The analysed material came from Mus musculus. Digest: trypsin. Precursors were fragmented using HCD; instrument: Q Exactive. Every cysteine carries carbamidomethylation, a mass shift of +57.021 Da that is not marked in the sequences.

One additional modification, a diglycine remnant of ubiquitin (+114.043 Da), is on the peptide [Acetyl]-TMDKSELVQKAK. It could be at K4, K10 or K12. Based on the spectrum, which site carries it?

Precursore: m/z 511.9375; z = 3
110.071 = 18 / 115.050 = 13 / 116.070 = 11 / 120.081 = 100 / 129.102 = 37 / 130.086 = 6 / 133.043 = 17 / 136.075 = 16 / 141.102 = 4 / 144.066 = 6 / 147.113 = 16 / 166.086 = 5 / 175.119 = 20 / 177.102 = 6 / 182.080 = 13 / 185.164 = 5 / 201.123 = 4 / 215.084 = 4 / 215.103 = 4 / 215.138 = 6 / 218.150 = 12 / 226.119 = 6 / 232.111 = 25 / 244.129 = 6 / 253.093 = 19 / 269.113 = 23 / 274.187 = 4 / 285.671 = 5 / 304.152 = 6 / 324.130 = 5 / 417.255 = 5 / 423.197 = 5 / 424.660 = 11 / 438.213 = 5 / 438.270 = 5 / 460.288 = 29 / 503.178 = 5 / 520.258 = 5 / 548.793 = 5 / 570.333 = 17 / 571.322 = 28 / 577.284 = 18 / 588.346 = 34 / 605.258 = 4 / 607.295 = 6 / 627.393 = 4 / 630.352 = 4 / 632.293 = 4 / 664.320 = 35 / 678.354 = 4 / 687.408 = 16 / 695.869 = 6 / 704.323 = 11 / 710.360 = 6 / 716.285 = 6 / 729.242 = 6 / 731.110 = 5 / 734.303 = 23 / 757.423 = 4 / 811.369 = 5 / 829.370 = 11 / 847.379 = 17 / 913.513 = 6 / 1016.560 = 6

The site is K10: [Acetyl]-TMDKSELVQK[GG]AK. Take y1 at 147.113 and y2 at 218.150: this evidence fits K10 and not K12. The modification must be on K10, not on K4, to fit y3 at 460.288, y4 at 588.346 and b6 at 734.303.

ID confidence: 99%
Fragment matches: a1 (116.070), y1-H2O (129.102), y1-NH3 (130.086), b1 (144.066), y1 (147.113), y2-NH3 (201.123), y2 (218.150), y3 (460.288), y4-H2O (570.333), y4-NH3 (571.322), y4 (588.346), b5 (605.258), y10^2+ (630.352), y5 (687.408), y11^2+ (695.869), b6-H2O (716.285), b6 (734.303), b7-H2O (829.370), b7 (847.379)
Further peaks fit a co-eluting peptide: DHAVVVGVYRPPPK (3+, m/z 511.96): b2 (253.093), b3 (324.130), b4 (423.197), y4 (438.270), b7 (678.354)